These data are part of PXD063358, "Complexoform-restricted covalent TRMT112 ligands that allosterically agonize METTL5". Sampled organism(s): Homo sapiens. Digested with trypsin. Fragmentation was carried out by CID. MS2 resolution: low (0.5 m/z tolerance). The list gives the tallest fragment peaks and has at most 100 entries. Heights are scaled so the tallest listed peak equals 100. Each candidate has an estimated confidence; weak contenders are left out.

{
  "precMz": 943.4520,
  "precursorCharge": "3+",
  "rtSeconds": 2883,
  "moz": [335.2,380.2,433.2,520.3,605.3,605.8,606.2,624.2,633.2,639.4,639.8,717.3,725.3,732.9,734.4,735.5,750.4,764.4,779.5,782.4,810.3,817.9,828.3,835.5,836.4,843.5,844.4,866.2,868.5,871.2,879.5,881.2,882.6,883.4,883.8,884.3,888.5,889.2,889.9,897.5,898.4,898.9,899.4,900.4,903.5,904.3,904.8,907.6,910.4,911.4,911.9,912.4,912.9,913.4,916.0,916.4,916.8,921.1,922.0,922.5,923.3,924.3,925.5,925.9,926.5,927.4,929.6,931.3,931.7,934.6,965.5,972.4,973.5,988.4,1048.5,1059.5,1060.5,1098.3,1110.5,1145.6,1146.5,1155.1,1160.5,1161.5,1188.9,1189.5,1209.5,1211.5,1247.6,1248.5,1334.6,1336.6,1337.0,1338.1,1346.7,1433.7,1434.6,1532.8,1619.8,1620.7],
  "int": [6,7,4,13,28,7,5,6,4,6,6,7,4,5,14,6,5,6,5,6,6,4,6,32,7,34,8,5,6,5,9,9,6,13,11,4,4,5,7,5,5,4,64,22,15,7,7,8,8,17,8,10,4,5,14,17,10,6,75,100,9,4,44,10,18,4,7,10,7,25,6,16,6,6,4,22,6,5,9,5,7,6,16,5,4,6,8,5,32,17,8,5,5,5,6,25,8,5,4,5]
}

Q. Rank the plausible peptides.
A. {"[TMTpro]-M[Oxidation]SGECAPNVSVSVSTSHTTISGGGSR": 0.99}

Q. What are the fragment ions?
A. 899.4 -> b6, 1247.6 -> y13, 835.5 -> y9, 605.3 -> b9^2+, 1433.7 -> y15, 900.4 -> b6 13C, 1059.5 -> y11, 1248.5 -> y13 13C, 972.4 -> y10, 1160.5 -> y12, 734.4 -> y8, 520.3 -> y6, 1110.5 -> b8, 1209.5 -> b9, 1434.6 -> y15 13C, 836.4 -> y9 13C, 624.2 -> y13^2+, 735.5 -> y8 13C, 828.3 -> b5, 973.5 -> y10 13C, 1346.7 -> y14, 1155.1 -> b20^2+, 965.5 -> y20^2+, 782.4 -> b13-H2O^2+, 1060.5 -> y11 13C, 1145.6 -> y24^2+, 1620.7 -> y17 13C, 1532.8 -> y16, 1161.5 -> y12 13C, 1619.8 -> y17, 725.3 -> b4, 433.2 -> y5